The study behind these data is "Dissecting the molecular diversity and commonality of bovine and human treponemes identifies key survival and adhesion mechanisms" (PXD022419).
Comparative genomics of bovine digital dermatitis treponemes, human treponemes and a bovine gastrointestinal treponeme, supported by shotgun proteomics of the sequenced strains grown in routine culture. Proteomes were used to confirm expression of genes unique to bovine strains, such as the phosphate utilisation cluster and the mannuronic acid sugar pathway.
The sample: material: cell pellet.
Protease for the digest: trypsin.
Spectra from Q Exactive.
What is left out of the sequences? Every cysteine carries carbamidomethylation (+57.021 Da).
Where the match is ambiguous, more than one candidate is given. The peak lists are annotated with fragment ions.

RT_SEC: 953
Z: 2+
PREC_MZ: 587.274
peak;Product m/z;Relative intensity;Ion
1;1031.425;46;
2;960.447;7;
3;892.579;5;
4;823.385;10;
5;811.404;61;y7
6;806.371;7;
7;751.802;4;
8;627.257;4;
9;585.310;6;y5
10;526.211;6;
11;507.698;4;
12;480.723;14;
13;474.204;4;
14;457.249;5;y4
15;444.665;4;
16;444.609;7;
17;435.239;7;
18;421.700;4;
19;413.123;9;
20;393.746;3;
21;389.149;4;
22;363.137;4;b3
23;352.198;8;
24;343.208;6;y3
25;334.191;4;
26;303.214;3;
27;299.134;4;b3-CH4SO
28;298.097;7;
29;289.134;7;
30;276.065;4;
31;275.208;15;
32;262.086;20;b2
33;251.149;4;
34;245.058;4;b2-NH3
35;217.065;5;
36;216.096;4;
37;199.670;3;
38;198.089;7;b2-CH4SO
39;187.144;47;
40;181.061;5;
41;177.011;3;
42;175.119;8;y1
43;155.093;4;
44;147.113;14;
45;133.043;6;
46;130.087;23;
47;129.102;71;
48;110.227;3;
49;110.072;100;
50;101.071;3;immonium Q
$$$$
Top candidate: M(ox)NTPEQNPAR (very strong)
Modified residues: oxidation on M1
Explained intensity: 21%
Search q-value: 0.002
Observed mass: 1172.533 Da
Another precursor seems to contribute: TLHCDICKK [z=2] - 147.113 -> y1, 275.208 -> y2, 352.198 -> b3, 435.239 -> y3, 627.257 -> b5, 823.385 -> y6